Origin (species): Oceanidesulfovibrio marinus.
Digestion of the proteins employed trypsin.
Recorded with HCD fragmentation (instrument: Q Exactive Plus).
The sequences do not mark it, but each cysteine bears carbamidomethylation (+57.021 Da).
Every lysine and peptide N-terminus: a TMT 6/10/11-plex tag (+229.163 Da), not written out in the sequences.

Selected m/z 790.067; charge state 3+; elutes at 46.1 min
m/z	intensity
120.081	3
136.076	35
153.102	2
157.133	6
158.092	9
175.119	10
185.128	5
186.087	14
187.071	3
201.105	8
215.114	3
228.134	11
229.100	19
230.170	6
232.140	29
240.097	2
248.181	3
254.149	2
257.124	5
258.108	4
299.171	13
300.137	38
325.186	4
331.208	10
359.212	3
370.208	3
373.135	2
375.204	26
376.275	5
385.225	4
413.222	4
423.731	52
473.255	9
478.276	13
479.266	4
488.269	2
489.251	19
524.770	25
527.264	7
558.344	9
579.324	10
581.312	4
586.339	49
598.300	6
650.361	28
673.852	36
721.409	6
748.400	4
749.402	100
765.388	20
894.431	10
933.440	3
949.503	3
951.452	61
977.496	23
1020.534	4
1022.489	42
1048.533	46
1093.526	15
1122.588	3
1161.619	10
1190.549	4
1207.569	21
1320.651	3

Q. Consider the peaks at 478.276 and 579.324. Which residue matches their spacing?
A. The difference is 101.048, which corresponds to threonine (T), residue mass 101.048.

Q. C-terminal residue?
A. Arginine, written R.

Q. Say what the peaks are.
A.
* 120.081 = imm F
* 136.076 = imm Y
* 157.133 = int(AI-CO)
* 158.092 = y1-NH3
* 175.119 = y1
* 185.128 = int(AI)
* 186.087 = int(NA)
* 187.071 = int(GE)
* 201.105 = int(PM-CO)
* 215.114 = y2-NH3
* 228.134 = int(NI)
* 229.100 = int(PM)
* 230.170 = tag ion
* 232.140 = y2
* 240.097 = int(AGE-H2O)
* 257.124 = int(NAA)
* 258.108 = int(AGE)
* 299.171 = int(AIN)
* 300.137 = int(PMA)
* 331.208 = y3
* 359.212 = b1
* 370.208 = int(AINA)
* 373.135 = int(AGED)
* 413.222 = int(PMAI)
* 473.255 = b2
* 478.276 = y4
* 527.264 = int(PMAIN)
* 558.344 = a3
* 579.324 = y5
* 586.339 = b3
* 598.300 = int(PMAINA)
* 650.361 = y6
* 721.409 = a4
* 749.402 = b4
* 765.388 = y7
* 894.431 = y8
* 933.440 = y9-H2O
* 949.503 = a6
* 951.452 = y9
* 977.496 = b6
* 1020.534 = a7
* 1022.489 = y10
* 1048.533 = b7
* 1093.526 = y11
* 1161.619 = b8
* 1190.549 = y12-NH3
* 1207.569 = y12
* 1320.651 = y13

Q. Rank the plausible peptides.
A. ENIYPMAINAAGEDATFVGR, 99%

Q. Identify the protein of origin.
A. Aspartate-semialdehyde dehydrogenase (asd, A0A6P1ZPW2), residues 279 to 298.

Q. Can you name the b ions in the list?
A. b1, b2, b3, b4, b6, b7 and b8.